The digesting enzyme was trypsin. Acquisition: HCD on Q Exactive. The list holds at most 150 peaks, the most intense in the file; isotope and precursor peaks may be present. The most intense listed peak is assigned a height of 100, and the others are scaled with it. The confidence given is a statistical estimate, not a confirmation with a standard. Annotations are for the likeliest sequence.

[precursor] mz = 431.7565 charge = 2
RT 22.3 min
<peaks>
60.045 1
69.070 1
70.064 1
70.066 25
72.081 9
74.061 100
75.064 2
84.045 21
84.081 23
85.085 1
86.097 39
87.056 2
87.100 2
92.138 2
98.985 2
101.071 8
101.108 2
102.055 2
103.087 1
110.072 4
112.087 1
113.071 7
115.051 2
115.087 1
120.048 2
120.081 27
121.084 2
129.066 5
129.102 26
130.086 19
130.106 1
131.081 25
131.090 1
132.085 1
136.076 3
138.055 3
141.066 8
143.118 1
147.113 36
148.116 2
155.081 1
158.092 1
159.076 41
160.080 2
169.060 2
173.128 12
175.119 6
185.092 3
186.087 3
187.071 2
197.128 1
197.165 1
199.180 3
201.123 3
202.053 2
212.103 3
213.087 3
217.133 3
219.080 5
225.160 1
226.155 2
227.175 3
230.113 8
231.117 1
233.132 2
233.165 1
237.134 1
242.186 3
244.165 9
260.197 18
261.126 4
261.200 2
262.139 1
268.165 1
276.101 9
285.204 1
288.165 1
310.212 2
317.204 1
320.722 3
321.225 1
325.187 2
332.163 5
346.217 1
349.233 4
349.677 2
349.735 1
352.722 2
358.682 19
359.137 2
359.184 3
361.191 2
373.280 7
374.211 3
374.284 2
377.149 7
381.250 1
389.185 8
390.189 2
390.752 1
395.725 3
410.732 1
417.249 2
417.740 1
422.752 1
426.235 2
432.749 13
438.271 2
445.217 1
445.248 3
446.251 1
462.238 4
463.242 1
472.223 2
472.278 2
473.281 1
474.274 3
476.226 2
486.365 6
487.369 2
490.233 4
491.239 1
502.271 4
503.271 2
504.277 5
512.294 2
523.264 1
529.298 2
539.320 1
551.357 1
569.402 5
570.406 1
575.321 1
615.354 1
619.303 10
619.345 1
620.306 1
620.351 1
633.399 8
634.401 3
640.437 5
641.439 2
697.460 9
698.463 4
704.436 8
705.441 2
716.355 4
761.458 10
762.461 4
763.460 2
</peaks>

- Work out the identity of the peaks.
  {"147.11": "y(1) +K", "260.20": "y(2) +L", "373.28": "y(3) +I", "486.37": "y(4) +I", "633.40": "y(5) +M(ox)", "317.20": "y(5)^2", "704.44": "y(6) +A", "352.72": "y(6)^2", "761.46": "y(7) +G", "159.08": "b(2) +TG", "230.11": "b(3) +A", "377.15": "b(4) +M(ox)", "490.23": "b(5) +I", "129.10": "y(1)-H2O", "130.09": "y(1)-NH3", "242.19": "y(2)-H2O", "569.40": "y(5)-CH4SO", "285.20": "y(5)-CH4SO^2", "640.44": "y(6)-CH4SO", "320.72": "y(6)-CH4SO^2", "697.46": "y(7)-CH4SO", "141.07": "b(2)-H2O", "212.10": "b(3)-H2O", "359.14": "b(4)-H2O", "426.24": "b(5)-CH4SO", "472.22": "b(5)-H2O", "539.32": "b(6)-CH4SO", "74.06": "a(1)", "131.08": "a(2)", "462.24": "a(5)", "422.75": "parent-H2O^2", "101.07": "int. GA-CO", "129.07": "int. GA", "199.18": "int. II-CO", "219.08": "int. AM(ox)", "227.18": "int. II", "233.13": "int. M(ox)I-CO", "261.13": "int. M(ox)I", "276.10": "int. GAM(ox)", "332.16": "int. AM(ox)I", "374.21": "int. M(ox)II", "389.19": "int. GAM(ox)I", "445.25": "int. AM(ox)II", "84.08": "imm K-NH3", "86.10": "imm L/I", "101.11": "imm K", "75.06": "a(1) isotope", "85.09": "imm K-NH3 isotope", "87.10": "imm L/I isotope", "130.11": "y(1)-H2O isotope", "131.09": "y(1)-NH3 isotope", "132.09": "a(2) isotope", "148.12": "y(1) isotope", "160.08": "b(2) isotope", "231.12": "b(3) isotope", "261.20": "y(2) isotope", "321.23": "y(6)-CH4SO^2 isotope", "374.28": "y(3) isotope", "390.19": "int. GAM(ox)I isotope", "446.25": "int. AM(ox)II isotope", "463.24": "a(5) isotope", "487.37": "y(4) isotope", "491.24": "b(5) isotope", "570.41": "y(5)-CH4SO isotope", "634.40": "y(5) isotope", "641.44": "y(6)-CH4SO isotope", "698.46": "y(7)-CH4SO isotope", "705.44": "y(6) isotope", "762.46": "y(7) isotope", "763.46": "y(7) 2nd isotope"}

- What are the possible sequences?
  TGAM(ox)IILK - very high

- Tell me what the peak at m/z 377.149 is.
  The ion b(4) gives the peak at m/z 377.149; it corresponds to the first 4 residues (TGAM), charge 1+.

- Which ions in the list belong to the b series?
  b2, b3, b4 and b5.